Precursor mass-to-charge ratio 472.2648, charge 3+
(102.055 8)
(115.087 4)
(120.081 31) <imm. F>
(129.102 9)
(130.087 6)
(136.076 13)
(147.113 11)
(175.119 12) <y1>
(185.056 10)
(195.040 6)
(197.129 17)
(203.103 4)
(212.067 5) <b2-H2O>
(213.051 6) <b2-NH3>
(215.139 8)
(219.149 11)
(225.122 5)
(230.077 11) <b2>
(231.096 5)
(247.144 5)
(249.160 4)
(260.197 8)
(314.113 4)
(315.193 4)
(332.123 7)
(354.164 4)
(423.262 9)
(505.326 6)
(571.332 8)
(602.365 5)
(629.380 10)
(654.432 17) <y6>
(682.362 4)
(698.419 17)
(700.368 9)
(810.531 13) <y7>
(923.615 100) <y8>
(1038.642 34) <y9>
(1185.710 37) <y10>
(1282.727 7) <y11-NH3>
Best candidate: DNFDLRPGVIIR
Confidence: 0.99
Formula: C63H103N19O18
Monoisotopic mass: 1413.7728 Da
Precursor error: -0.2 ppm
Matched intensity: 55%
Bond coverage: 6 of 11
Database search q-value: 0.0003
Protein: S-adenosylmethionine synthase (NEMVEDRAFT_v1g181936, A7RTZ9)
Position in protein: 385-396
Precursor neutral mass: 1413.773 Da
Residues whose order the peaks leave open: D1-N2, P7-I11

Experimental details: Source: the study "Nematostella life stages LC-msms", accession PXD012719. The sample analysed here came from Nematostella vectensis. The proteins had been digested by trypsin. Instrument: Q Exactive. Fragment peaks have been charge-reduced to 1+ wherever their charge could be determined.